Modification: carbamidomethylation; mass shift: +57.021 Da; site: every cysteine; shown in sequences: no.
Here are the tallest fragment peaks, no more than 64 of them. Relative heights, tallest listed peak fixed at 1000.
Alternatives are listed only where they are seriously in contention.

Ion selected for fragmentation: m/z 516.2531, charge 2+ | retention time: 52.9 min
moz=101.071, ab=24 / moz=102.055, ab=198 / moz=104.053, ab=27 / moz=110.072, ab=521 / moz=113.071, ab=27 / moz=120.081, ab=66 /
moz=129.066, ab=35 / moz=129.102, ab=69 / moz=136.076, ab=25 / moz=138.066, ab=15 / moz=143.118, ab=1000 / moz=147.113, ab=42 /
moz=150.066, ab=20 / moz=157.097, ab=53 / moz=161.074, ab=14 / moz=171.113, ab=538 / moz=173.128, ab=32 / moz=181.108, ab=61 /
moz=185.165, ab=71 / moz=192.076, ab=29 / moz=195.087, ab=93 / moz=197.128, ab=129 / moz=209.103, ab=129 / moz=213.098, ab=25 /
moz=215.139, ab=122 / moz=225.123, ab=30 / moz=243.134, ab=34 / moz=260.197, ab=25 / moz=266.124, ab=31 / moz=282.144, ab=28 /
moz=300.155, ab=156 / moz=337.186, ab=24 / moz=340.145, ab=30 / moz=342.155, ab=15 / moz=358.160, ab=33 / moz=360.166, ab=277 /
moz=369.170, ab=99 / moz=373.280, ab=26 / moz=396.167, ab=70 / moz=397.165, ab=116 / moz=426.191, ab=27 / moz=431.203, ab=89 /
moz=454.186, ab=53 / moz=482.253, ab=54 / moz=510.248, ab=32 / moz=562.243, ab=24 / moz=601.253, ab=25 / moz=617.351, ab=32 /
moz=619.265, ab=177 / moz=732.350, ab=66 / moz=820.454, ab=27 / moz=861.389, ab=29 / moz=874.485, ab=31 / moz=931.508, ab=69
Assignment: GLEIGMAHGF
Match probability: 0.99
Next best: none in contention
Calculated mass: 1030.4906 Da | Mass error: +1.0 ppm | Specificity: one end was not made by the enzyme | Stretches of unproven order: G1-L2, H8-F10
Fragment annotation:
mz,ion
143.118,a2
171.113,b2
110.072,immonium H
360.166,y3
102.055,immonium E
619.265,y6
300.155,b3
209.103,int(AH)
215.139,int(LE-CO)
397.165,int(GMAH)
195.087,int(HG)
431.203,y4
732.350,y7
120.081,immonium F
181.108,int(AH-CO)
243.134,int(LE)
266.124,int(AHG)
225.123,int(LE-H2O)
340.145,int(MAH)
861.389,y8
282.144,b3-H2O
104.053,immonium M
562.243,y5
342.155,y3-H2O

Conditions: Derived from Synechococcus elongatus PCC 7942 = FACHB-805. The sample: strain: PCC 7942; material: isolated thylakoid membranes; genotype: wild type; medium: BG11; treatment: growth light (40 µmol photons m-2 s-1); time: 14 days. The proteins underwent trypsin digestion. Instrument: Q Exactive.